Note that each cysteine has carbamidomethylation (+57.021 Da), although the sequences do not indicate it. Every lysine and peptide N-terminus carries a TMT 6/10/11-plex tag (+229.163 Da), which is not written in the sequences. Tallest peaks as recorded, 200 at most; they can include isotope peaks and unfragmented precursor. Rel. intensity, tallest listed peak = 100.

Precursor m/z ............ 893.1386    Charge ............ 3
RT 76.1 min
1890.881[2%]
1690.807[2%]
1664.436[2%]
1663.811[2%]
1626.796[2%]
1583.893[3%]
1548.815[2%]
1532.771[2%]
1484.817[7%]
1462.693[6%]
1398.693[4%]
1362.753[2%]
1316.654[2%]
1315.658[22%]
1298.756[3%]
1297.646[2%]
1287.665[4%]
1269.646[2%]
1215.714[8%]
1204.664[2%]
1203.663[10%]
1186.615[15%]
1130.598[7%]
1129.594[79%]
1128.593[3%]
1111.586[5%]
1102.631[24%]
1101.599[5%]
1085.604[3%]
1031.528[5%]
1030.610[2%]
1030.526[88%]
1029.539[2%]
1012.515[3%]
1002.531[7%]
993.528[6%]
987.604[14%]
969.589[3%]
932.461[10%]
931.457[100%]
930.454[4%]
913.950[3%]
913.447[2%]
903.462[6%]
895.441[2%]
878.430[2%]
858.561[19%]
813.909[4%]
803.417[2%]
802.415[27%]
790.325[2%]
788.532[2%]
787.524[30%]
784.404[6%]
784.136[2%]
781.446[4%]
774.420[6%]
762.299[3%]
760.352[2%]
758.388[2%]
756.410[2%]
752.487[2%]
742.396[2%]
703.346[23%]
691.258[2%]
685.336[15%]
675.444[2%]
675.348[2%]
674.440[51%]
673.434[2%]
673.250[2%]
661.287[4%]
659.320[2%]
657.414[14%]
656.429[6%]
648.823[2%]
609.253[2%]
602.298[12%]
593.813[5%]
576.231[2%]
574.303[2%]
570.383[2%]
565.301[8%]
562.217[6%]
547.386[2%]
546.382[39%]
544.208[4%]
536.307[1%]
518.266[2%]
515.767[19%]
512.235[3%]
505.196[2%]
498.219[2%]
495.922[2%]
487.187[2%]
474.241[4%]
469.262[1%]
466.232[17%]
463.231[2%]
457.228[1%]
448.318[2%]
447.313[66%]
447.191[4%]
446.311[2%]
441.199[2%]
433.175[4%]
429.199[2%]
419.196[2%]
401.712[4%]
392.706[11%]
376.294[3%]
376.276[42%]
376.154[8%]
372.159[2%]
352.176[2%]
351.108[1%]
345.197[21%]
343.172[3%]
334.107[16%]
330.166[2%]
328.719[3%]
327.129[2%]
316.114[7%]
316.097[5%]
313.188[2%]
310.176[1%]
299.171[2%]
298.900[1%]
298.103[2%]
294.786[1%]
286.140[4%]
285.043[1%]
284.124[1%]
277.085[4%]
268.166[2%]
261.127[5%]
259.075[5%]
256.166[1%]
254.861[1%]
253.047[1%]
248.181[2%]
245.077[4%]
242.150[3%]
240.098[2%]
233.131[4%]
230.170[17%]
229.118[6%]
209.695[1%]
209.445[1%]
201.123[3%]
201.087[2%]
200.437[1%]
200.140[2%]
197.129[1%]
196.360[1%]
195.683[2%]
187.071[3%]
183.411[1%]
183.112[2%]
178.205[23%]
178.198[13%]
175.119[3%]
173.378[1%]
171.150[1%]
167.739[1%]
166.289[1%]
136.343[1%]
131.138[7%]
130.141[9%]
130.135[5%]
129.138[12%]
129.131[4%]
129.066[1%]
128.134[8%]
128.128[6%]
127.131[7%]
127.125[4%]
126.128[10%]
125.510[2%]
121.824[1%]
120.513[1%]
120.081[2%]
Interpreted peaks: 376.276 is y1 +K; 447.313 is y2 +A; 546.382 is y3 +V; 674.440 is y4 +Q; 787.524 is y5 +I; 858.561 is y6 +A; 987.604 is y7 +E; 1102.631 is y8 +D; 1215.714 is y9 +L; 1362.753 is y10 +M(ox); 1548.815 is y12 +GE; 345.197 is b1 +N(deam); 474.241 is b2 +E; 602.298 is b4 +GA; 703.346 is b5 +T; 802.415 is b6 +V; 931.457 is b7 +E; 1030.526 is b8 +V; 1129.594 is b9 +V; 1186.615 is b10 +G; 1315.658 is b11 +E; 1462.693 is b12 +M(ox); 1690.807 is b14 +LD; 1890.881 is b16 +EA; 656.429 is y4-18; 657.414 is y4-17; 969.589 is y7-18; 1085.604 is y8-17; 1298.756 is y10-64; 1484.817 is y12-64; 1583.893 is y13-64; 685.336 is b5-18; 784.404 is b6-18; 913.447 is b7-18; 1012.515 is b8-18; 1111.586 is b9-18; 1297.646 is b11-18; 1398.693 is b12-64; 574.303 is a4; 675.348 is a5; 774.420 is a6; 903.462 is a7; 1002.531 is a8; 1101.599 is a9; 1287.665 is a11; 129.066 is int GA; 183.112 is int TV-18; 187.071 is int EG; 201.087 is int EA; 201.123 is int TV; 229.118 is int VE; 233.131 is int M(ox)L-28; 242.150 is int IQ; 245.077 is int DE; 256.166 is int VVG; 259.075 is int EM(ox)-18; 261.127 is int M(ox)L; 277.085 is int EM(ox); 286.140 is int VGE; 298.103 is int DEA-18; 299.171 is int QVA; 313.188 is int AIQ; 316.097 is int GEM(ox)-18; 316.114 is int DEA; 330.166 is int TVE; 334.107 is int GEM(ox); 376.154 is int M(ox)LD; 429.199 is int LDEA; 433.175 is int VGEM(ox); 447.191 is int GEM(ox)L; 505.196 is int EM(ox)LD; 230.170 is tag ion; 126.128 is reporter ion; 127.125 is reporter ion; 127.131 is reporter ion; 128.128 is reporter ion; 128.134 is reporter ion; 129.131 is reporter ion; 129.138 is reporter ion; 130.135 is reporter ion; 130.141 is reporter ion; 131.138 is reporter ion; 448.318 is y2 isotope; 547.386 is y3 isotope; 675.444 is y4 isotope; 788.532 is y5 isotope; 803.417 is b6 isotope; 932.461 is b7 isotope; 1031.528 is b8 isotope; 1130.598 is b9 isotope; 1316.654 is b11 isotope
Best hit: N(deam)EGATVEVVGEM(ox)LDEAIQVAK
Estimated confidence: very strong
Formula: C109[13C]8H195N25[15N]2O41S
Mass error: +0.2 ppm
Explained intensity: 79%
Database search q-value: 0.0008
Source protein: L-serine dehydratase/L-threonine deaminase (Sds, Q8VBT2)
Organism: Mus musculus
Observed mass: 2676.394 Da

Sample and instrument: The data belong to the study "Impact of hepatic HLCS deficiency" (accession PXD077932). Sample species: Mus musculus. Recorded for this sample: run type: fraction series; material: liver; genotype: Hlcs floxed; time: 24 h fasted; tmt mix: eGFP-injected control and iCre-injected Hlcs liver knockout; fraction: 19. Proteins were proteolysed with trypsin. The instrument in this experiment was Orbitrap Fusion Lumos; ions were fragmented by HCD.